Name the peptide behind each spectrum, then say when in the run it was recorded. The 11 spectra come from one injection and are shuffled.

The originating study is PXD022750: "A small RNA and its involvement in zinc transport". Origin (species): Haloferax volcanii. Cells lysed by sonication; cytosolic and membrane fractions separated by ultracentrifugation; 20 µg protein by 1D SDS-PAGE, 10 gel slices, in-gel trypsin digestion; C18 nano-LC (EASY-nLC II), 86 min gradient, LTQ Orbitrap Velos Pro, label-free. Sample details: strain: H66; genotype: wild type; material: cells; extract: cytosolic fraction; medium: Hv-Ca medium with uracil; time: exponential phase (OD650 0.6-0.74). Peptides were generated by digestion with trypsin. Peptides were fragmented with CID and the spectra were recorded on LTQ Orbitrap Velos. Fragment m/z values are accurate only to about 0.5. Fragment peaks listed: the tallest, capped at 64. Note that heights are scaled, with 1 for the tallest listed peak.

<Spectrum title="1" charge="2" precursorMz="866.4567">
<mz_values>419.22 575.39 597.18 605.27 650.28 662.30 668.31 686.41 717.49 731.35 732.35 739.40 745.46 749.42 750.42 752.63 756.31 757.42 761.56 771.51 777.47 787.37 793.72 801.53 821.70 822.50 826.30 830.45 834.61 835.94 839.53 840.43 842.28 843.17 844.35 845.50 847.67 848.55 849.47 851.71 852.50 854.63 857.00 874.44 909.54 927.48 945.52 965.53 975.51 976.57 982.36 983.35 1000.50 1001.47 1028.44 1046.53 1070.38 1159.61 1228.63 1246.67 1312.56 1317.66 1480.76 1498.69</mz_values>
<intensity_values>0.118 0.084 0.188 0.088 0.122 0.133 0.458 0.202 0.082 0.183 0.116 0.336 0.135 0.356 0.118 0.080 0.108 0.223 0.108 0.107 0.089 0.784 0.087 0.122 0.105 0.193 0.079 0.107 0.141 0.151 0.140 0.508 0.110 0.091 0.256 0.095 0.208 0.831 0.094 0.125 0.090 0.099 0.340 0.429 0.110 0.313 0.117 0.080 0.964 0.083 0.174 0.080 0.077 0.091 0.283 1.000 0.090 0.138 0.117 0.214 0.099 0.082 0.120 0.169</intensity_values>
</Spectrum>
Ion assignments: 575.39 y5, 668.31 b7-H2O, 686.41 b7, 739.40 b8-H2O, 757.42 b8, 787.37 y7, 830.45 a9, 840.43 b9-H2O, 857.00 parent-H2O++, 874.44 y8, 927.48 b10-H2O, 945.52 b10, 975.51 y9, 976.57 y9 iso1, 1046.53 y10, 1159.61 y11, 1228.63 y12-H2O, 1246.67 y12, 1317.66 y13, 1480.76 b15-H2O, 1498.69 b15
Best match: ATELASLATSPDELVSK [0.99]
Retention time: 55.9 min

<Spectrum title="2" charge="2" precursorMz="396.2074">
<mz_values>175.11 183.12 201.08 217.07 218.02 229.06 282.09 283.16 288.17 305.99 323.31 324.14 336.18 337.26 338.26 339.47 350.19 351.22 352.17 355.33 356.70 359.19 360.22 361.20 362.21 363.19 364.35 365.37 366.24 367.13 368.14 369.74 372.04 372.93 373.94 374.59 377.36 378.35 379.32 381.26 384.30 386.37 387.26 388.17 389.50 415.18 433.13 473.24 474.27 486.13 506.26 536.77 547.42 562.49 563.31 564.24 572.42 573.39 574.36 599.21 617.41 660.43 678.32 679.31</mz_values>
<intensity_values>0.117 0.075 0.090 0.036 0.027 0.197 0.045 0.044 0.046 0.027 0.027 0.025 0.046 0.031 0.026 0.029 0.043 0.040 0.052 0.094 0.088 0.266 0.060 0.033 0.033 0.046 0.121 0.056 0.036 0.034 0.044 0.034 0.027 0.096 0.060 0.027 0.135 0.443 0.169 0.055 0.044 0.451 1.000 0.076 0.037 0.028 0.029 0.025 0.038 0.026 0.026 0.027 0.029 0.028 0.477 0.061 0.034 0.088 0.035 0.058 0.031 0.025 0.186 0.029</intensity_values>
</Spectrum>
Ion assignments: 175.11 y1, 201.08 a2, 229.06 b2, 288.17 y2, 359.19 y3, 360.22 y3 iso1, 387.26 parent-H2O++, 415.18 b4-H2O, 433.13 b4, 506.26 y4, 563.31 y5, 564.24 y5 iso1, 678.32 y6, 679.31 y6 iso1
Best match: LDGM(ox)AIR [0.99]
Retention time: 18.0 min

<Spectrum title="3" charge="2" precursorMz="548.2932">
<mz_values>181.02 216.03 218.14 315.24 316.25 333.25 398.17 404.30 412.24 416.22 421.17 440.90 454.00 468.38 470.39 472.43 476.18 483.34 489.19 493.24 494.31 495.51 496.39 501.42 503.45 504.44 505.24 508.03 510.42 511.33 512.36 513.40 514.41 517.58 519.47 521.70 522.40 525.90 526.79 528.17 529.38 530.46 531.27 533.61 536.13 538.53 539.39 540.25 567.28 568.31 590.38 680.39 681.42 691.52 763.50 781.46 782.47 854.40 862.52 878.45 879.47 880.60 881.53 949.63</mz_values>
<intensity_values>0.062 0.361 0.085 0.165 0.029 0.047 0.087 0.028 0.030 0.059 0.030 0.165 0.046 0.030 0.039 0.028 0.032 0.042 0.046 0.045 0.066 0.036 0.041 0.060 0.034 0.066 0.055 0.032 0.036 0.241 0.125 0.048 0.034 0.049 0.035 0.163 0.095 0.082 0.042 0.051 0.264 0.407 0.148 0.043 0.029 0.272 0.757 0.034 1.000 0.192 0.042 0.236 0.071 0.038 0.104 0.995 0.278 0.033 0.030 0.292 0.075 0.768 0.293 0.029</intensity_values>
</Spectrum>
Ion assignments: 216.03 b2, 218.14 y2, 315.24 b3, 333.25 y3, 398.17 b4-H2O, 416.22 b4, 440.90 y8++, 470.39 y4, 511.33 b5-H2O, 529.38 b5, 539.39 parent-H2O++, 567.28 y5, 568.31 y5 iso1, 680.39 y6, 681.42 y6 iso1, 763.50 b7, 781.46 y7, 782.47 y7 iso1, 862.52 y8-H2O, 878.45 b8, 879.47 b8 iso1, 880.60 y8, 881.53 y8 iso1, 949.63 b9
Best match: SQVTLPHDAK [0.99]
Retention time: 20.2 min

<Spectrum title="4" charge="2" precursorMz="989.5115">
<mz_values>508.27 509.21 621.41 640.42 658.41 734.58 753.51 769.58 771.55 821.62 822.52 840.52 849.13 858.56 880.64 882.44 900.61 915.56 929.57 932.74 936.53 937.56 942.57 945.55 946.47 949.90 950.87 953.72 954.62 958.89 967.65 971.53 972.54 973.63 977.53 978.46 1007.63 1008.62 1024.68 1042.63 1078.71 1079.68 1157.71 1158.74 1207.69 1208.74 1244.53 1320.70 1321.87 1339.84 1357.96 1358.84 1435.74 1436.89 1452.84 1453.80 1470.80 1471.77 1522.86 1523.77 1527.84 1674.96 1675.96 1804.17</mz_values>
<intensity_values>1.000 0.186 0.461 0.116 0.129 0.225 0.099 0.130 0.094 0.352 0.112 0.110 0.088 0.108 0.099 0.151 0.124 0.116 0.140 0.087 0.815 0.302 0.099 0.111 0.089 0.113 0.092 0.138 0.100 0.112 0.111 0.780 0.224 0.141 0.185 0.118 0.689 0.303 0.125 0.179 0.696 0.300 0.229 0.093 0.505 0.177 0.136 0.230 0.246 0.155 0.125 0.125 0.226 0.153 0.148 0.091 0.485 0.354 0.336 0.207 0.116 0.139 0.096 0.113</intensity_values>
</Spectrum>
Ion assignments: 508.27 y4, 509.21 y4 iso1, 621.41 y5, 640.42 b7-H2O, 658.41 b7, 734.58 y6, 753.51 b8-H2O, 771.55 b8, 821.62 y7, 822.52 y7 iso1, 882.44 b9-H2O, 900.61 b9, 936.53 y8, 937.56 y8 iso1, 953.72 b10-H2O, 954.62 b10-H2O iso1, 971.53 b10, 972.54 b10 iso1, 1007.63 y9, 1008.62 y9 iso1, 1024.68 b11-H2O, 1042.63 b11, 1078.71 y10, 1079.68 y10 iso1, 1157.71 b12, 1158.74 b12 iso1, 1207.69 y11, 1208.74 y11 iso1, 1244.53 b13, 1320.70 y12, 1339.84 b14-H2O, 1357.96 b14, 1358.84 b14 iso1, 1435.74 y13, 1436.89 y13 iso1, 1452.84 b15-H2O, 1453.80 b15-H2O iso1, 1470.80 b15, 1471.77 b15 iso1, 1522.86 y14, 1523.77 y14 iso1, 1527.84 b16, 1674.96 b17, 1675.96 b17 iso1, 1804.17 b18
Best match: LSAALSDLEAADSLIGFER [0.99]
Retention time: 77.6 min

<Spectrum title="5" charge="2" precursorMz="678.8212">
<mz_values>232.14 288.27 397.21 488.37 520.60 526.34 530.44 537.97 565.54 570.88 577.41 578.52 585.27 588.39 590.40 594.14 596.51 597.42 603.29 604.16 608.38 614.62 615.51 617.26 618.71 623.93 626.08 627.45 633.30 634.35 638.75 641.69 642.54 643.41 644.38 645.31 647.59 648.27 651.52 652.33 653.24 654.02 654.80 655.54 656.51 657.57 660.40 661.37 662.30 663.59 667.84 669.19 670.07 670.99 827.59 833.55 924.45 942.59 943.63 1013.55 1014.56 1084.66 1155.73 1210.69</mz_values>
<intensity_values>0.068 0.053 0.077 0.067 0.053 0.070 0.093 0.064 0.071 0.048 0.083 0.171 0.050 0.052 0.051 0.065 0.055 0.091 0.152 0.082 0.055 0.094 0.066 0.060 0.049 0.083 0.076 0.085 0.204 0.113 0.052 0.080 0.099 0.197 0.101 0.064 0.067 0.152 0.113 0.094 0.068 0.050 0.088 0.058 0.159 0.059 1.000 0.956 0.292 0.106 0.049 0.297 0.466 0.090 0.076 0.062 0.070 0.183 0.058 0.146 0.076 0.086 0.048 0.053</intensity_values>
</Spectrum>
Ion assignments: 526.34 y4, 530.44 b6, 578.52 y11++, 627.45 y5, 670.07 parent-H2O++, 827.59 y7, 924.45 y8-H2O, 942.59 y8, 943.63 y8 iso1, 1013.55 y9, 1014.56 y9 iso1, 1084.66 y10, 1155.73 y11, 1210.69 b12
Best match: SNAAADEATELHK [0.99]
Retention time: 21.1 min

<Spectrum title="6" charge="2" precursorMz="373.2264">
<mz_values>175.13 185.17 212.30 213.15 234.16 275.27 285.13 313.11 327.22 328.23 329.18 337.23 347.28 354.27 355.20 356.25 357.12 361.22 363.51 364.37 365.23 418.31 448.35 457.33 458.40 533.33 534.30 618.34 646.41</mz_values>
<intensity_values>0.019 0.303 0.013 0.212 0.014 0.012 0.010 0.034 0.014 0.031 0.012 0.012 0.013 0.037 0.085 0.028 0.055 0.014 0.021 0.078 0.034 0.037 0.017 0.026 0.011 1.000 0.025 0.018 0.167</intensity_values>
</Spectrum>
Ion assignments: 185.17 a2, 213.15 b2, 234.16 y2, 328.23 b3, 347.28 y3, 364.37 parent-H2O++, 418.31 y4, 533.33 y5, 534.30 y5 iso1, 646.41 y6
Best match: VLDALSK [0.99]
Retention time: 28.3 min

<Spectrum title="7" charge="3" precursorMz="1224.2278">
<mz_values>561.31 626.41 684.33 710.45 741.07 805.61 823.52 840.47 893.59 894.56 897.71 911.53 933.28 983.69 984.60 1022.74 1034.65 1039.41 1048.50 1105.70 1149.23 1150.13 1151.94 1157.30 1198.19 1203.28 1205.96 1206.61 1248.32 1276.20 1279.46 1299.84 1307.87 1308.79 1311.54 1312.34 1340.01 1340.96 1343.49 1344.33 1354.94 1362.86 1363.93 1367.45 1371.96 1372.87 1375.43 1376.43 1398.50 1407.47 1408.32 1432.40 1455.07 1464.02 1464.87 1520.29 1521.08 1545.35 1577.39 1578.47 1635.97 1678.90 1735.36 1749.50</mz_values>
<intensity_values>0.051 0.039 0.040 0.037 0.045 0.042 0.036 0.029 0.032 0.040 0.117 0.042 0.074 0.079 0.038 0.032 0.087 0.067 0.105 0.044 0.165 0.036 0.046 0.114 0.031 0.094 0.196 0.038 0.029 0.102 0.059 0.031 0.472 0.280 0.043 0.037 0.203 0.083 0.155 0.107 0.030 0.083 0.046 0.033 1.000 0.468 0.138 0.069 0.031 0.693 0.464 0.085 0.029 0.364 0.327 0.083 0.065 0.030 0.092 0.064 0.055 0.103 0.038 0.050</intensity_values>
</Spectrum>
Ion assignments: 561.31 y4, 684.33 y11++, 741.07 y12++, 840.47 b8-H2O, 897.71 y15++, 911.53 b9-H2O, 983.69 y17++, 1034.65 y8, 1105.70 y19++, 1149.23 y20++, 1157.30 y32+++, 1205.96 y21++, 1307.87 y23++, 1343.49 y24++, 1362.86 y25-H2O++, 1367.45 y11, 1371.96 y25++, 1407.47 y26++, 1464.02 y27++, 1520.29 y28++, 1577.39 y29++
Best match: TTLSDNLLAGAGM(ox)ISDETAGQQLAM(ox)DTKEDEQER [0.99]
Retention time: 66.1 min

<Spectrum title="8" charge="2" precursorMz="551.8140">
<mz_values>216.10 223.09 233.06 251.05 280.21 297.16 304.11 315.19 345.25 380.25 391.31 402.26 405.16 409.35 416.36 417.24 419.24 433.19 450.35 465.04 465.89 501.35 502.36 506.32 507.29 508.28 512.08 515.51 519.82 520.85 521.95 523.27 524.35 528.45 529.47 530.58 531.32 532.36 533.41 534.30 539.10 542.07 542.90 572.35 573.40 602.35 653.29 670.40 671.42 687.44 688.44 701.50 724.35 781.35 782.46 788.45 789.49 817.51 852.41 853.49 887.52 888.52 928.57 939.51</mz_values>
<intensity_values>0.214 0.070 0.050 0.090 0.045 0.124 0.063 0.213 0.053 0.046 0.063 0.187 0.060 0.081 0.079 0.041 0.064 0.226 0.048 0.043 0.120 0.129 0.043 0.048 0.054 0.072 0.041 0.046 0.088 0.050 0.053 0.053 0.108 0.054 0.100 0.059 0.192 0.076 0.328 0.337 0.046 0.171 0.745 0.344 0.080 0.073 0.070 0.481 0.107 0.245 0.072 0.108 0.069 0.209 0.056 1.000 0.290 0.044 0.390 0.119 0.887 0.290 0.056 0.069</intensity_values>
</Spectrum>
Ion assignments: 216.10 b2, 297.16 b3-H2O, 315.19 b3, 345.25 y3, 402.26 y4, 416.36 b4, 501.35 y5, 502.36 y5 iso1, 508.28 y10++, 531.32 b5, 532.36 b5 iso1, 542.90 parent-H2O++, 572.35 y6, 573.40 y6 iso1, 602.35 b6, 670.40 y7-NH3, 671.42 y7-NH3 iso1, 687.44 y7, 688.44 y7 iso1, 701.50 b7, 788.45 y8, 789.49 y8 iso1, 887.52 y9, 888.52 y9 iso1, 928.57 b10
Best match: SKVTDAVGAVR [0.99]
Retention time: 28.0 min

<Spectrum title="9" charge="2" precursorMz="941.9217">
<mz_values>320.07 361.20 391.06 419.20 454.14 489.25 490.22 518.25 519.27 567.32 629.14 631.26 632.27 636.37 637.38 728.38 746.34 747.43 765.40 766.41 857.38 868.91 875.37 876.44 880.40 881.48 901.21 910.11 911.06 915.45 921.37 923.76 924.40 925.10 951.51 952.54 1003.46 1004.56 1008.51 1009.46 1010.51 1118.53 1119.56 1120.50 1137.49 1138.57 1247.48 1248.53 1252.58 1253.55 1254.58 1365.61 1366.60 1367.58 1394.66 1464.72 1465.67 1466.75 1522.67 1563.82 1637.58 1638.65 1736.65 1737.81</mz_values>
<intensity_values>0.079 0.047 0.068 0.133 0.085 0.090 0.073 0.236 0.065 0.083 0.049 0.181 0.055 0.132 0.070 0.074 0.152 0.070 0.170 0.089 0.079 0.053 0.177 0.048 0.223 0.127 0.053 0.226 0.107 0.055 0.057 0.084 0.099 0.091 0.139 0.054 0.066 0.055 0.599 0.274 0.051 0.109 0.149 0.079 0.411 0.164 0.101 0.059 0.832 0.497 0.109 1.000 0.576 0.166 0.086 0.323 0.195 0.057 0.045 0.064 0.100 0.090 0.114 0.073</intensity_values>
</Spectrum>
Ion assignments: 320.07 b3, 361.20 y3, 391.06 a4, 419.20 b4, 489.25 y4, 518.25 b5, 519.27 b5 iso1, 631.26 b6, 632.27 b6 iso1, 636.37 y5, 637.38 y5 iso1, 728.38 b7-H2O, 746.34 b7, 765.40 y6, 766.41 y6 iso1, 857.38 b8-H2O, 875.37 b8, 876.44 b8 iso1, 880.40 y7, 881.48 y7 iso1, 915.45 b9-NH3, 951.51 y8, 952.54 y8 iso1, 1003.46 b10, 1008.51 y9, 1009.46 y9 iso1, 1118.53 b11, 1119.56 y10-H2O, 1137.49 y10, 1138.57 y10 iso1, 1247.48 b12, 1248.53 b12 iso1, 1252.58 y11, 1253.55 y11 iso1, 1365.61 y12, 1366.60 y12 iso1, 1394.66 b13, 1464.72 y13, 1465.67 y13 iso1, 1522.67 b14, 1563.82 y14, 1637.58 b15, 1638.65 b15 iso1, 1736.65 b16, 1737.81 b16 iso1
Best match: M(ox)GDVVLDEGADEFQDVK [0.99]
Retention time: 54.3 min

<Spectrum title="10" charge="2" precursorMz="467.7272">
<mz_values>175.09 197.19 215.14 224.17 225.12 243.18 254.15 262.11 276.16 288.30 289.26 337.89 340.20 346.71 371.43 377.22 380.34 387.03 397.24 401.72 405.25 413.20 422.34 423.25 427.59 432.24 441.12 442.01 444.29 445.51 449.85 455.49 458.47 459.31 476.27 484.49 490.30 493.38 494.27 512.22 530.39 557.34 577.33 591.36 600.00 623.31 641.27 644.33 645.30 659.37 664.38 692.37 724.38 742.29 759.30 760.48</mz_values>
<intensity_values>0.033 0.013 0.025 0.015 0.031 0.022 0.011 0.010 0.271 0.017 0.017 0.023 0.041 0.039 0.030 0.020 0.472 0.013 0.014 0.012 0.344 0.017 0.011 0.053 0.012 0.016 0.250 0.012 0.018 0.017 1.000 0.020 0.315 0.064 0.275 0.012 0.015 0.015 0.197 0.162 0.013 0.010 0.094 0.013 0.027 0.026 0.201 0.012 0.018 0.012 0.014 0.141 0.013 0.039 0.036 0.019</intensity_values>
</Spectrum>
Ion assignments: 175.09 y1, 215.14 a2, 225.12 b2-H2O, 243.18 b2, 276.16 y2, 340.20 b3-H2O, 346.71 y6++, 405.25 y3, 441.12 b4-H2O, 442.01 b4-H2O iso1, 458.47 parent-H2O++, 476.27 y4, 512.22 b5-H2O, 577.33 y5, 641.27 b6-H2O, 692.37 y6, 742.29 b7-H2O
Best match: ELDTAETR [0.99]
Retention time: 15.7 min

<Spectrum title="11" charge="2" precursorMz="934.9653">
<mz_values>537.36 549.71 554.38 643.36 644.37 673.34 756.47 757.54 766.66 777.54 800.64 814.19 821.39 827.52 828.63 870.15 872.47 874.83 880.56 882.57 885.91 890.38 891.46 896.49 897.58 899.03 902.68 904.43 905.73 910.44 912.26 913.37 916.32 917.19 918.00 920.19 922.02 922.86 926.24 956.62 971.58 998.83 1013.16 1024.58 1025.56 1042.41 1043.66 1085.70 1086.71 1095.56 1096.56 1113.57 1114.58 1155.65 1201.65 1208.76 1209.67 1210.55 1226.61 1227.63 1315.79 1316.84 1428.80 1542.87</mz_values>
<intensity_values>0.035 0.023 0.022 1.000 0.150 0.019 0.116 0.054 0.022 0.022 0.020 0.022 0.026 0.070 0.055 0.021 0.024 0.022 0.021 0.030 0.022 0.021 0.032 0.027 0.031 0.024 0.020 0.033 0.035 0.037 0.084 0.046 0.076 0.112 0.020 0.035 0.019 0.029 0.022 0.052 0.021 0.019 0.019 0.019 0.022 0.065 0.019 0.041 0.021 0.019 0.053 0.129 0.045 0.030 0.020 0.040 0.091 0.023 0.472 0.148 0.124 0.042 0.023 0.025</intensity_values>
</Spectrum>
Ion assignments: 537.36 b6-NH3, 554.38 b6, 643.36 y5, 644.37 y5 iso1, 756.47 y6, 757.54 y6 iso1, 827.52 y7, 896.49 b9-NH3, 956.62 y8, 1024.58 b10-H2O, 1025.56 b10-NH3, 1042.41 b10, 1095.56 b11-H2O, 1096.56 b11-NH3, 1113.57 b11, 1114.58 b11 iso1, 1208.76 b12-H2O, 1209.67 b12-NH3, 1210.55 b12-NH3 iso1, 1226.61 b12, 1227.63 b12 iso1, 1315.79 y11, 1316.84 y11 iso1, 1428.80 y12, 1542.87 y13
Best match: ALAANIDDEEALPEELR [0.99]
Retention time: 57.8 min